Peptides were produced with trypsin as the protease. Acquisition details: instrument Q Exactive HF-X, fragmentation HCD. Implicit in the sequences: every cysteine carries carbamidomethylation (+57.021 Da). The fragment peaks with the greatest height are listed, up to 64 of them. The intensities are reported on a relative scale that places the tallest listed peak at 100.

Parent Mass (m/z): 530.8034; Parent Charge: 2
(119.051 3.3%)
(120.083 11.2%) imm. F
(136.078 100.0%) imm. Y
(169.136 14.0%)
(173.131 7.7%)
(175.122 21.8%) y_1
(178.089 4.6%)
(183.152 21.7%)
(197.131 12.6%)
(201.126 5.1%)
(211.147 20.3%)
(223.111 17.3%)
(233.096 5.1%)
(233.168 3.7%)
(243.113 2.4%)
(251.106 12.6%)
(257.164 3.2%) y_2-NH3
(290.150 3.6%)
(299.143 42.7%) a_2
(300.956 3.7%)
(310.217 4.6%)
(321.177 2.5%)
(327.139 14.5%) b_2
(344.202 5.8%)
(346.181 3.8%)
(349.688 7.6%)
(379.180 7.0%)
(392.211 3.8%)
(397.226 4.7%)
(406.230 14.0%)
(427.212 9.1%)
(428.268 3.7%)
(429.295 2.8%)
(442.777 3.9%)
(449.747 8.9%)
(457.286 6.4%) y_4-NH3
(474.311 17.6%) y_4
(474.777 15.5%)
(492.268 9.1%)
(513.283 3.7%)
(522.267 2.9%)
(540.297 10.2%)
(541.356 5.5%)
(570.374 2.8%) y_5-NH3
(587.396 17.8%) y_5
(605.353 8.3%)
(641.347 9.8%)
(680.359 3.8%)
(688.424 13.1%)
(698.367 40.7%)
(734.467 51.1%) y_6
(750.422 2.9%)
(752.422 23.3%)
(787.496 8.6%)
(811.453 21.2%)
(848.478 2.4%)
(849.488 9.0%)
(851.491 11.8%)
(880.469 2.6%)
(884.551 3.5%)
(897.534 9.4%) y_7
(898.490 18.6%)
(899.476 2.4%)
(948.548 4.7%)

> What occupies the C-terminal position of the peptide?
Arginine [R].

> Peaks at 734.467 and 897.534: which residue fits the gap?
The residue matching the gap of 163.067 is tyrosine (Y), residue mass 163.063.

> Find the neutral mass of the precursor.
1059.592 Da; that is (m/z − 1.00728) times 2.

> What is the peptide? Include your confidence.
YYFLSIVR
Assignment confidence: 99%
Competing matches: n/a
Probably mixed in: LPVFLLGM[Oxidation]R/2 at m/z 531.32, with b_2 = 211.147, b_3 = 310.217, y_3 = 379.180, y_4 = 492.268, y_5 = 605.353, y_6 = 752.422, y_7 = 851.491, y_8 = 948.548